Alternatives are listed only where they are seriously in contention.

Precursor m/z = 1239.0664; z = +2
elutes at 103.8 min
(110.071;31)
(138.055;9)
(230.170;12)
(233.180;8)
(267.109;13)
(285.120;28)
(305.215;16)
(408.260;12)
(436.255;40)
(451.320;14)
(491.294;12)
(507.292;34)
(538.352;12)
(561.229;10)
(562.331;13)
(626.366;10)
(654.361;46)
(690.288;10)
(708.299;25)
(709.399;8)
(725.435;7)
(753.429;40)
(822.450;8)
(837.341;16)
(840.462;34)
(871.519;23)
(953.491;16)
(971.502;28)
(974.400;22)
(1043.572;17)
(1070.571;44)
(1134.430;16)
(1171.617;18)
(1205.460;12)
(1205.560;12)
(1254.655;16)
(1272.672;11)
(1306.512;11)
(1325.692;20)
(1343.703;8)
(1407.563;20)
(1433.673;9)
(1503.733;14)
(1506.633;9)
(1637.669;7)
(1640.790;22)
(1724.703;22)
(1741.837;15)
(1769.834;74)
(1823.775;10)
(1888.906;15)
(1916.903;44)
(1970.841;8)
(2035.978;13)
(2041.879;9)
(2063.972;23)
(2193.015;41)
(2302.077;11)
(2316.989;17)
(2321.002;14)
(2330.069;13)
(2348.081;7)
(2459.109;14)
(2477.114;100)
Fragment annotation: y2 +HE (285.120) | y4 +FE (561.229) | y5 +F (708.299) | y6 +E (837.341) | y7 +H (974.400) | y8 +C[+57.0215] (1134.430) | y9 +A (1205.460) | y10 +T (1306.512) | y11 +T (1407.563) | y12 +V (1506.633) | y13 +M (1637.669) | y14 +S (1724.703) | y15 +V (1823.775) | y16 +F (1970.841) | y17 +A (2041.879) | b1 +[+304.2071]-M (436.255) | b2 +A (507.292) | b3 +F (654.361) | b4 +V (753.429) | b5 +S (840.462) | b6 +M (971.502) | b7 +V (1070.571) | b8 +T (1171.617) | b9 +T (1272.672) | b10 +A (1343.703) | b11 +C[+57.0215] (1503.733) | b12 +H (1640.790) | b13 +E (1769.834) | b14 +F (1916.903) | b15 +F (2063.972) | b16 +E (2193.015) | b17 +H (2330.069) | y2-H2O (267.109) | y5-H2O (690.288) | b5-H2O (822.450) | b6-H2O (953.491) | b9-H2O (1254.655) | b10-H2O (1325.692) | a1 (408.260) | a3 (626.366) | a4 (725.435) | a13 (1741.837) | a14 (1888.906) | a15 (2035.978) | a17 (2302.077) | prec (2477.114) | imm. H (110.071) | whole tag (305.215)
Top hit: [+304.2071]-MAFVSMVTTAC[+57.0215]HEFFEHE (prob. 99%)
PTMs: a TMTpro tag on the N-terminus and carbamidomethylation on C11
Calculated monoisotopic mass: 2476.1186 Da
Precursor error: -0.1 ppm
Explained intensity: 84%
Order not shown by the fragments: none

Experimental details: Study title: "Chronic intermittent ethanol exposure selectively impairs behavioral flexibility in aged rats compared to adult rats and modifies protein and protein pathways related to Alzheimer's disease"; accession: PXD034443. Organism(s): Rattus norvegicus. The protein sample was treated with trypsin for digestion. Tandem mass spectra were obtained on Q Exactive HF.